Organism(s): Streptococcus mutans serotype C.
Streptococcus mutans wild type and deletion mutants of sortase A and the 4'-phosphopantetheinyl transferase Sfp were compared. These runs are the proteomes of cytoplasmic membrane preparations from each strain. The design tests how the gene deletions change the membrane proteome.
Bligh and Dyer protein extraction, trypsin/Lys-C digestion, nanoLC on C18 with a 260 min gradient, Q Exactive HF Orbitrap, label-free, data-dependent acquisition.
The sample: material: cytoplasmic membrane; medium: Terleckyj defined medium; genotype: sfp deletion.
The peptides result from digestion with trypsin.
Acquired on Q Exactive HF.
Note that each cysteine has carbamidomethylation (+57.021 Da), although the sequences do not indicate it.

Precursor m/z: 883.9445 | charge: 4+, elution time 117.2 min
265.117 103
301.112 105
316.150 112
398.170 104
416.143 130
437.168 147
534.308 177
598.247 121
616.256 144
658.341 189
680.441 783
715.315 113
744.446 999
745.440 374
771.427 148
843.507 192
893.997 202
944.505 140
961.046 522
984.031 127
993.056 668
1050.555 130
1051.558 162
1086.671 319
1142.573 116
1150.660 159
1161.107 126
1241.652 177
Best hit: SLDDGQVSFYTGYDPTADSLHLGHLVPILVM(+15.99)R - 0.90
Calculated mass: 3531.7344 Da | Error: +4.1 ppm | Matched intensity: 79% | Cleavages seen: 10 of 31 | From protein: Tyrosine--tRNA ligase (tyrS, Q8DS44) | Protein positions: 25-56 | Taxon: Streptococcus mutans | Neutral mass: 3531.749 Da | Order not fixed by the main ion series: S1-D3, D4-Q6, S8-Y13, P15-T16, A17-L22, G23-L25, P27-I28, L29-R32
Peaks accounted for: internal-YT at 265.117, internal-DGQ at 301.112, b(3) at 316.150, internal-SFY at 398.170, internal-DDGQ at 416.143, internal-TGYD at 437.168, y(4) at 534.308, b(6)-H2O at 598.247, b(6) at 616.256, y(6)-CH4SO at 680.441, b(7) at 715.315, y(6) at 744.446, y(7) at 843.507, y(16)++ at 893.997, y(18)-CH4SO++ at 961.046, y(18)-H2O++ at 984.031, y(18)++ at 993.056, y(19)++ at 1050.555, y(10)-CH4SO at 1086.671, y(10) at 1150.660